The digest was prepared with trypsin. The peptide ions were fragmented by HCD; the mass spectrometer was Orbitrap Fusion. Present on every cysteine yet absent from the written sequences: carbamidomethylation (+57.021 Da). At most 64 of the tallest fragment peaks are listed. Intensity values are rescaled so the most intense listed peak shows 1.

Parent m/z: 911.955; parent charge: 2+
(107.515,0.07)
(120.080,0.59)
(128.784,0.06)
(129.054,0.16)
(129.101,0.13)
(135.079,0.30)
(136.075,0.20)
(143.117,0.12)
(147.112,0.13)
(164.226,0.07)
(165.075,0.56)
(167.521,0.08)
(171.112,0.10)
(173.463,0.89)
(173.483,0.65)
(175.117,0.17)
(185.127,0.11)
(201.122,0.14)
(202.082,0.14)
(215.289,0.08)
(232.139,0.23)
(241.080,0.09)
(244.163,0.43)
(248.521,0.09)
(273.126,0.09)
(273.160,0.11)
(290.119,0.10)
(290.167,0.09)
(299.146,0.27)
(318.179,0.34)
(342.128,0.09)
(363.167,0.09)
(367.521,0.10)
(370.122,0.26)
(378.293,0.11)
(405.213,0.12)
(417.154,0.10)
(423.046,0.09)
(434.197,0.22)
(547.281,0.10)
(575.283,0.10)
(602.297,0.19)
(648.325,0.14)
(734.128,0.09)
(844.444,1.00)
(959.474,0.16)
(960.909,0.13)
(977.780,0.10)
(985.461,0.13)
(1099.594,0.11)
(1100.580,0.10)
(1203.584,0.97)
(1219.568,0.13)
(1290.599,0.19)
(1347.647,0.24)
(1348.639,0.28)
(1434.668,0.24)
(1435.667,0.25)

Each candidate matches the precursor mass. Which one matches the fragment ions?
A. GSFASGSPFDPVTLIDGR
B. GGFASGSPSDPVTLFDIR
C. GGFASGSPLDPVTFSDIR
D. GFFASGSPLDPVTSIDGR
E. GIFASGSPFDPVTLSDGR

Option: E; peptide: GIFASGSPFDPVTLSDGR.

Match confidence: very high
Explained peaks: 844.444 (y8); 1203.584 (y11); 120.080 (Imm-F); 318.179 (b3); 1348.639 (y13 13C); 1435.667 (y14 13C); 1347.647 (y13); 1434.668 (y14); 232.139 (y2); 434.197 (y4); 602.297 (y11^2+); 175.117 (y1); 959.474 (y9); 648.325 (y6); 143.117 (a2); 171.112 (b2); 547.281 (y5); 363.167 (FASG internal)